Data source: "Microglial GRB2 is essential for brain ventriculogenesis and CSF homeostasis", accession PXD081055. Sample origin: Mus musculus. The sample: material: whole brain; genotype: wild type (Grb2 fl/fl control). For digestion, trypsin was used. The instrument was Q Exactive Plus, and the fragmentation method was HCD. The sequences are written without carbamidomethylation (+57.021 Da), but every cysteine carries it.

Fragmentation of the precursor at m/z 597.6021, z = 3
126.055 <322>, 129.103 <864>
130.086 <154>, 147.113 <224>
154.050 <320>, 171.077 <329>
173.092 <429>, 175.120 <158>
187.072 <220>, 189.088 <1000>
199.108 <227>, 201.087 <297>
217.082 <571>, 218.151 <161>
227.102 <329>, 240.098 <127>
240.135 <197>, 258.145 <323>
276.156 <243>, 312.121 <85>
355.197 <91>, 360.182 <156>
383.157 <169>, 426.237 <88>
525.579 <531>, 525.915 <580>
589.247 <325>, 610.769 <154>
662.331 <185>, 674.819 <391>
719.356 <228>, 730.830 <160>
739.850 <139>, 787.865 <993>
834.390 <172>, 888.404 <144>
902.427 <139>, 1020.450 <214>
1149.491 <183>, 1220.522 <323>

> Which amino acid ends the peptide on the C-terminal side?
It is lysine (K).

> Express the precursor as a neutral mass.
The calculation (m/z − 1.00728) × 3 returns 1789.784 Da.

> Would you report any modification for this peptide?
None.

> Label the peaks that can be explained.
[(147.11, "y(1) +K"), (276.16, "y(2) +E"), (662.33, "y(5) +EKE"), (719.36, "y(6) +G"), (360.18, "y(6)++"), (834.39, "y(7) +D"), (1020.45, "y(9) +GE"), (1149.49, "y(10) +E"), (1220.52, "y(11) +A"), (610.77, "y(11)++"), (674.82, "y(12)++ +K"), (787.87, "y(14)++ +PE"), (525.58, "y(14)+++"), (217.08, "b(2) +SE"), (129.10, "y(1)-H2O"), (130.09, "y(1)-NH3"), (258.15, "y(2)-H2O"), (730.83, "y(13)-NH3++"), (189.09, "a(2)"), (173.09, "int(AE-CO)"), (187.07, "int(EG)"), (199.11, "int(EP-CO)"), (201.09, "int(AE)"), (227.10, "int(EP)"), (355.20, "int(PEK)"), (426.24, "int(PEKA)"), (525.92, "y(14)+++ isotope")]

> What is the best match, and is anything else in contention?
  SEPEKAEGEDGEKEEK - 99%